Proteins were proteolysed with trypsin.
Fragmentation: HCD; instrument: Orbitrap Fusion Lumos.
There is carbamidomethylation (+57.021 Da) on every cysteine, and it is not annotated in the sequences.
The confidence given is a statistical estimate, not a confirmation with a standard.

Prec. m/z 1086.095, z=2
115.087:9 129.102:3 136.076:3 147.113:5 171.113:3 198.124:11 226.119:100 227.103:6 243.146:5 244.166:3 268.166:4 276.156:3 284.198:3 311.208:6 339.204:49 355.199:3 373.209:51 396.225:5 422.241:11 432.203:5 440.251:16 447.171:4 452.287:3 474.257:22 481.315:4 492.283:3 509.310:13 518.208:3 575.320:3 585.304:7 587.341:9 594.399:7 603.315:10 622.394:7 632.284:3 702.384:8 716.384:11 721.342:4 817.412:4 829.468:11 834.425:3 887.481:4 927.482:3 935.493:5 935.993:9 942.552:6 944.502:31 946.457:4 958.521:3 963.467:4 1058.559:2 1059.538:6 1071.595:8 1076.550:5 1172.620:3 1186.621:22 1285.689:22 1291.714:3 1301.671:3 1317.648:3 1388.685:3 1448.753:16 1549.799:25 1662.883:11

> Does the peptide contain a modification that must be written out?
No reportable modification.

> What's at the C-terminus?
Residue: lysine (K).

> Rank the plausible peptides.
LGIPQITYVDEILELTPEK
Confidence in the match: 0.99

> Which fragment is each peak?
  129.102 y1-H2O
  136.076 Imm-Y
  147.113 y1
  171.113 b2
  198.124 int(PQ-CO)
  226.119 int(PQ)
  227.103 int(PE)
  268.166 int(GIP)
  276.156 y2
  284.198 b3
  339.204 int(IPQ)
  355.199 y3-H2O
  373.209 y3
  396.225 int(GIPQ)
  440.251 int(PQIT)
  452.287 int(IPQI)
  474.257 y4
  481.315 a5
  492.283 b5-NH3
  509.310 b5
  585.304 y10-NH3^2
  587.341 y5
  594.399 a6
  603.315 int(PQITY)
  622.394 b6
  702.384 int(PQITYV)
  716.384 y6
  829.468 y7
  935.493 y16-H2O^2
  935.993 y16-NH3^2
  942.552 y8
  944.502 y16^2
  1071.595 y9
  1186.621 y10
  1285.689 y11
  1448.753 y12
  1549.799 y13
  1662.883 y14